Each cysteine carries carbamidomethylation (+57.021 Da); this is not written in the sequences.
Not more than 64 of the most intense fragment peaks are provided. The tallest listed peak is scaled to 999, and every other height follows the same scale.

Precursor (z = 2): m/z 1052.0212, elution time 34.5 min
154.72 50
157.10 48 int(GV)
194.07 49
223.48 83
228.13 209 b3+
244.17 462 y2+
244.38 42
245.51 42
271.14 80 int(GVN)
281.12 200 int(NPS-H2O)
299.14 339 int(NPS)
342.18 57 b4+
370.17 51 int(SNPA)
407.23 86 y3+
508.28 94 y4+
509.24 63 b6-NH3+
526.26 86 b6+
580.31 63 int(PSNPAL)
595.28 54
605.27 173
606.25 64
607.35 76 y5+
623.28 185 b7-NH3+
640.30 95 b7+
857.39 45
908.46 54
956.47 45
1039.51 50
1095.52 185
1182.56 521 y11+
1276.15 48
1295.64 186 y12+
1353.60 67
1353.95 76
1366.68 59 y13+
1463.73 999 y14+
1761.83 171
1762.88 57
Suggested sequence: AGVNPSNPALSSTANDVTYPK (99%)
Modified residues: none; Molecular formula: C90H143N25O33; Calculated mass: 2102.0280 Da; Precursor error: -0.1 ppm; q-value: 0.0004; Taxon: Sordaria macrospora; Observed mass: 2102.028 Da; Order taken from the database: A1-V3, P5-S6, S11-D16, P20-K21

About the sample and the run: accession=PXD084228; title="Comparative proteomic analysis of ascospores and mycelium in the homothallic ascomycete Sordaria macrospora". The biological material was derived from Sordaria macrospora. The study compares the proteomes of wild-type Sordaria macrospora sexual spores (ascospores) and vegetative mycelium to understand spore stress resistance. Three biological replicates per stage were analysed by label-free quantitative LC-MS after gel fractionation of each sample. Conditions of this sample: genotype: wild type; medium: SWG medium. Digestion enzyme: trypsin. Measured on Q Exactive HF (HCD).